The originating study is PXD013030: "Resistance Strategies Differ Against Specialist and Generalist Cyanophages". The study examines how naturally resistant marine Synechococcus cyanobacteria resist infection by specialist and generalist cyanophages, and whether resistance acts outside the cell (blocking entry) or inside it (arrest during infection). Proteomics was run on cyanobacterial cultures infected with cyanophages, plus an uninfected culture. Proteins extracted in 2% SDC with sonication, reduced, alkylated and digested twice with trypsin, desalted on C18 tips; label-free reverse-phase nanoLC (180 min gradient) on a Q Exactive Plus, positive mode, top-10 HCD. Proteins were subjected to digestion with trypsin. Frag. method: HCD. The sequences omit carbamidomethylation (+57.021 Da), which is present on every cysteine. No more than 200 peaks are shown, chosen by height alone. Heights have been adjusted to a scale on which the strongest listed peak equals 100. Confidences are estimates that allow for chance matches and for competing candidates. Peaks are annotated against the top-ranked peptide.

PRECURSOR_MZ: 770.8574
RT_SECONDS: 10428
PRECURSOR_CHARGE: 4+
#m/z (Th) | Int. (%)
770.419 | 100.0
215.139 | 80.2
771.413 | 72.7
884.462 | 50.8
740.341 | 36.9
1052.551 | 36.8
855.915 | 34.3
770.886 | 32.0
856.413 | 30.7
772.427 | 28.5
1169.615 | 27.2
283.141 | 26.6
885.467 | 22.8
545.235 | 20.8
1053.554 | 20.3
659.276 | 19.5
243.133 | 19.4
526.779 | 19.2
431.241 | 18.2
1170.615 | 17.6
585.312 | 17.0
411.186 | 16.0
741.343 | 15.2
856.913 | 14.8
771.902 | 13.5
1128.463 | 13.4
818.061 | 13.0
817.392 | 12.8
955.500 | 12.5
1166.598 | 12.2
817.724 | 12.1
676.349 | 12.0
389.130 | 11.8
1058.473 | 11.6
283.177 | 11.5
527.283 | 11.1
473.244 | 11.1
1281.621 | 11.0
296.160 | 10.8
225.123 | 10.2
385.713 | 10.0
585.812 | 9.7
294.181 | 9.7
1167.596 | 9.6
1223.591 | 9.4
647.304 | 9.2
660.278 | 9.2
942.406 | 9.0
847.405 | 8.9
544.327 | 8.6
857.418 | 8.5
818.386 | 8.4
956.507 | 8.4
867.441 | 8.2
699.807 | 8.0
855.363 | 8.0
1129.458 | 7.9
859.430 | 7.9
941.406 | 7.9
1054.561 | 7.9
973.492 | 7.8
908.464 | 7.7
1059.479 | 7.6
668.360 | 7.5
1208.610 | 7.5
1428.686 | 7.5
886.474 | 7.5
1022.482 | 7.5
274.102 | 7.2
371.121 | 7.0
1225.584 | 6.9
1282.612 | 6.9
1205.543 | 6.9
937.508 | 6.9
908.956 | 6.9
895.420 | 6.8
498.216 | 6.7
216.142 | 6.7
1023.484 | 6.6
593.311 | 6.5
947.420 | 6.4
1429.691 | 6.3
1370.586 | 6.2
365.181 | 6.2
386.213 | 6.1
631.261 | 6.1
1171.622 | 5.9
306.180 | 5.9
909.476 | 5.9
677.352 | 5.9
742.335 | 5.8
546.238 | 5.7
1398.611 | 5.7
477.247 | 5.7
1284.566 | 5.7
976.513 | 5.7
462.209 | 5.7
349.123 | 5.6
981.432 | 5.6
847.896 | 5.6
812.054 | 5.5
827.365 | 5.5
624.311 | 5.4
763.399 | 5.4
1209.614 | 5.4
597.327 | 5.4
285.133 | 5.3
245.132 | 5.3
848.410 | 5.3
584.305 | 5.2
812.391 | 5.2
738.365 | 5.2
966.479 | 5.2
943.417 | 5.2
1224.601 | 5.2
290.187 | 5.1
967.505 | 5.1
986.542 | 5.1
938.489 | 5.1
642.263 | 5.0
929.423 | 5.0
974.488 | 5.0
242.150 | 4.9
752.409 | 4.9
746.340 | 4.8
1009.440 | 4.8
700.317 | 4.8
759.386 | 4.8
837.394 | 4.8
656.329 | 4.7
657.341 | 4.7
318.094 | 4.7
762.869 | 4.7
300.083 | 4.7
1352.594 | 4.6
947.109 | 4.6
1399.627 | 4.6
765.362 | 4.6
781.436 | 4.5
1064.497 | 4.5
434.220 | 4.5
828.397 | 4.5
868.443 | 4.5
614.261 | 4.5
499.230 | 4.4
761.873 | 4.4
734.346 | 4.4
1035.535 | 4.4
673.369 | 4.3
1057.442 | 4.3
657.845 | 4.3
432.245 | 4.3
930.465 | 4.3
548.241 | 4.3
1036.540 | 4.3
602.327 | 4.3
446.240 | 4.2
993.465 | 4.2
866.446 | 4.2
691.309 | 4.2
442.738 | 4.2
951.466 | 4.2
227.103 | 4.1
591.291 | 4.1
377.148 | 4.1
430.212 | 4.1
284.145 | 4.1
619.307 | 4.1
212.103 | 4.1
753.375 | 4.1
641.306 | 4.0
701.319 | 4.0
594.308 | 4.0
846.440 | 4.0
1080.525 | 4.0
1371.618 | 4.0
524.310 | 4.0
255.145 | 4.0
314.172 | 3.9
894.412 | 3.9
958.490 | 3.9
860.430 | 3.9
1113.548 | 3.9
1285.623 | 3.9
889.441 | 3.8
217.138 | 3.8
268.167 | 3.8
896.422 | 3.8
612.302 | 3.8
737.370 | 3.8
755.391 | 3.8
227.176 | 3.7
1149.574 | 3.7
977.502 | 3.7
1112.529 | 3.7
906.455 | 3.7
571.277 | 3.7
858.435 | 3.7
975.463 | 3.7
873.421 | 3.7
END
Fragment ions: y2 294.181; y3 431.241; y4 544.327; y5 673.369; y6++ 385.713; y7 884.462; y7++ 442.738; y8 955.500; y9 1052.551; y9++ 526.779; y10 1166.598; y11 1281.621; y12 1428.686; y15++ 855.915; y21++ 1225.584; y21+++ 817.392; b2 243.133; b3 314.172; b6 631.261; b12 1370.586; y6-H2O 752.409; y7-H2O 866.446; y7-NH3 867.441; y7-NH3++ 434.220; y10-NH3 1149.574; y15-NH3++ 847.405; b3-H2O 296.160; b4-H2O 411.186; b5-H2O 498.216; b9-H2O 895.420; b10-H2O 1058.473; b11-H2O 1205.543; a2 215.139; internal NP 212.103; internal PE 227.103; internal ADS 274.102; internal PGQ 283.141; internal PGK 283.177; internal HF 285.133; internal DSD-H2O 300.083; internal DSD 318.094; internal FDN 377.148; internal ADSD 389.130; internal PGQF 430.212; internal PGKY 446.240; internal PEIH 477.247; internal PGQFD 545.235; internal PGKYF 593.311; internal PEIHF 624.311; internal PGQFDN 659.276; internal PGKYFM(+15.99) 740.341; a2 13C 216.142; internal PGQ 13C 284.145; y6++ 13C 386.213; y3 13C 432.245; y9++ 13C 527.283; internal PGQFD 13C 546.238; internal PGQFDN 13C 660.278; internal PGKYFM(+15.99) 13C 741.343; y21+++ 13C 817.724; y21+++ 13C2 818.061; y15++ 13C 856.413; y15++ 13C2 856.913; y15++ 13C3 857.418; y7-NH3 13C 868.443; y7 13C 885.467; y7 13C2 886.474; b9-H2O 13C 896.422; y8 13C 956.507; y9 13C 1053.554; y9 13C2 1054.561; b10-H2O 13C 1059.479; y10 13C 1167.596; y12 13C 1429.691
Proposed sequence: EIADSDPGKYFM(+15.99)PGQFDNPANPEIHFK, probability 99%
PTMs: oxidation on M12 | Chemical formula: C139H198N34O44S | Precursor mass error: -0.5 ppm | Intensity explained: 49% | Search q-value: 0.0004 | Observed mass: 3079.400 Da